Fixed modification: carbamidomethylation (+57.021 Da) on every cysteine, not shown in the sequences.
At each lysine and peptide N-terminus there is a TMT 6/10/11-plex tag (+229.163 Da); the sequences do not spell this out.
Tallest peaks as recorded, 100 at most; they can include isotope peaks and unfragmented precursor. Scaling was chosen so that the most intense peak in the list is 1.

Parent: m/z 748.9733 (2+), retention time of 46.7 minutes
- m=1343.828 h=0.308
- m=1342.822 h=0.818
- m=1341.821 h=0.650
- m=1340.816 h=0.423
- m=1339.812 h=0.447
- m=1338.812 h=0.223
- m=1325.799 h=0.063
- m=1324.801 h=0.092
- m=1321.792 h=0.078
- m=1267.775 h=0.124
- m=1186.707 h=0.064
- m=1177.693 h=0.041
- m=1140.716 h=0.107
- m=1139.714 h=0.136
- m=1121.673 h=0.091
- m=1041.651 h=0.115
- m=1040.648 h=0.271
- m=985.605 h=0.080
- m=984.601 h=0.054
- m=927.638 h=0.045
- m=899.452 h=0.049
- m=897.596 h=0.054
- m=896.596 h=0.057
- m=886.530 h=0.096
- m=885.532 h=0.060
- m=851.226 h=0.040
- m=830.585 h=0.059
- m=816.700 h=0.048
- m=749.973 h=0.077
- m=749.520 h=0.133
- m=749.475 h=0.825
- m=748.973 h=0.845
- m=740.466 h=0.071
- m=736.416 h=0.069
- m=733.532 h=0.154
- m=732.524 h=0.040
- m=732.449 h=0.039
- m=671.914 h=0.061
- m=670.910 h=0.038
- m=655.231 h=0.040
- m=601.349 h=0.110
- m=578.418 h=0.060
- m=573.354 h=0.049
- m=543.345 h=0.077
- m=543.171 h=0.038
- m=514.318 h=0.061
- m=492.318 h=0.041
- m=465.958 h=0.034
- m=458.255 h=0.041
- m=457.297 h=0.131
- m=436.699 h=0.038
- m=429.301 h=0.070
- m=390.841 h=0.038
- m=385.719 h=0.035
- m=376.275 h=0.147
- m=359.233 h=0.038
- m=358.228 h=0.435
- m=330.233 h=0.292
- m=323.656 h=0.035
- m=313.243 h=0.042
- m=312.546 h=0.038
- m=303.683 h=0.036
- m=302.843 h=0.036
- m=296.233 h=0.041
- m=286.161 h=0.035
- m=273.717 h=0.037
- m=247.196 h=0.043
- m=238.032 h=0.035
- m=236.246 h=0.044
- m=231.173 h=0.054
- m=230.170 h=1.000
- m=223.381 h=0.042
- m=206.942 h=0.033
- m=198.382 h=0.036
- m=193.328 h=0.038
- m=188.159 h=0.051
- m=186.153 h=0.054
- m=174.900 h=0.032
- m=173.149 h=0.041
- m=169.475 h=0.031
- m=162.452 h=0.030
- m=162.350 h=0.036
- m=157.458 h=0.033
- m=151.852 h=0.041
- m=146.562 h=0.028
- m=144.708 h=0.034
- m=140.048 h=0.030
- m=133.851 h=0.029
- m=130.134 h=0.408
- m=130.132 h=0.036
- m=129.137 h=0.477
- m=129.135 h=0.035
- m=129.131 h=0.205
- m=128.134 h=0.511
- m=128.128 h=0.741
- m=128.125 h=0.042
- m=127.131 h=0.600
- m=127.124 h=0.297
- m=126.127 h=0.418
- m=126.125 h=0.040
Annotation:
reporter 126.125
reporter 126.127
reporter 127.124
reporter 127.131
reporter 128.125
reporter 128.128
reporter 128.134
reporter 129.131
reporter 129.135
reporter 129.137
reporter 130.132
reporter 130.134
tag ion 230.170
tag ion iso1 231.173
a1 330.233
b1 358.228
b1 iso1 359.233
y1 376.275
a2 429.301
b2 457.297
y4++ 492.318
b3 514.318
a4 573.354
b4 601.349
y2 733.532
precursor-NH3++ 740.466
precursor++ 748.973
precursor++ iso1 749.475
precursor++ iso2 749.973
y3 896.596
y3 iso1 897.596
y5 1040.648
y5 iso1 1041.651
b6 1121.673
y6 1139.714
y6 iso1 1140.716
Call: QVGSYKK
Probability: 0.99
Mods: only the fixed ones | Monoisotopic mass: 1495.9331 Da | Bond coverage: 6 of 6 | Observed mass: 1495.932 Da

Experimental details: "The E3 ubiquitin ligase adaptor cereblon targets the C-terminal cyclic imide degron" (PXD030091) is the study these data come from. Species in the dataset: Homo sapiens and Bos taurus. Sample details: strain: MM.1S; material: cells. Digestion was done with trypsin. Fragmentation was carried out by HCD, with Orbitrap Fusion Lumos as the instrument.